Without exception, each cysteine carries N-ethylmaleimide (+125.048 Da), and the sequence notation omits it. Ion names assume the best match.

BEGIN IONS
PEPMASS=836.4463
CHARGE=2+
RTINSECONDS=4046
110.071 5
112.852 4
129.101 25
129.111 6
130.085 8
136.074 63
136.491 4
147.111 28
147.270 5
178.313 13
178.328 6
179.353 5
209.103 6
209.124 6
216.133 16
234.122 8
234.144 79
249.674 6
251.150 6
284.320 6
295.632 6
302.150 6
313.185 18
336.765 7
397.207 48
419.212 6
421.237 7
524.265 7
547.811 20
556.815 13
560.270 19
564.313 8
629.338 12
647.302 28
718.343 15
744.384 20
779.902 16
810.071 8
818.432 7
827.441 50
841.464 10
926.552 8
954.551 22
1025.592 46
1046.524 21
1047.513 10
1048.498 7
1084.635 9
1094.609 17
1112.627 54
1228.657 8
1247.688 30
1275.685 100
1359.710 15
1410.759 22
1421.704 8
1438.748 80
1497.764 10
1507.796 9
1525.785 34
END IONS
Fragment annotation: [(129.101, "y1-H2O"), (130.085, "y1-NH3"), (136.074, "imm. Y"), (147.111, "y1"), (216.133, "y2-H2O"), (234.144, "y2"), (313.185, "b3"), (397.207, "y3"), (421.237, "b7 2+"), (547.811, "b10-H2O 2+"), (556.815, "b10 2+"), (560.270, "y4"), (629.338, "b11-H2O 2+"), (647.302, "y5"), (718.343, "y6"), (744.384, "y12 2+"), (779.902, "y13 2+"), (827.441, "parent-H2O 2+"), (841.464, "b7"), (926.552, "a8"), (954.551, "b8"), (1025.592, "b9"), (1094.609, "b10-H2O"), (1112.627, "b10"), (1228.657, "y10"), (1247.688, "a11"), (1275.685, "b11"), (1359.710, "y11"), (1410.759, "a12"), (1421.704, "b12-NH3"), (1438.748, "b12"), (1525.785, "b13")]
Matches:
1) LAQMLRQLASYYSK (0.99)
Mods: none
Chemical formula: C75H122N20O21S
Calculated monoisotopic mass: 1670.8814 Da
Share of listed intensity explained: 82%
Bonds covered: 11 of 13

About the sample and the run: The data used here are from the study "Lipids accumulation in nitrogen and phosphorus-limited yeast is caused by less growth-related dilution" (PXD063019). The study covers Yarrowia lipolytica and Rhodotorula toruloides. The sample: strain: IFO0880; material: cells; method: label-free data-dependent acquisition, Orbitrap Fusion Lumos. The protein sample was treated with trypsin for digestion. Fragmentation type: HCD.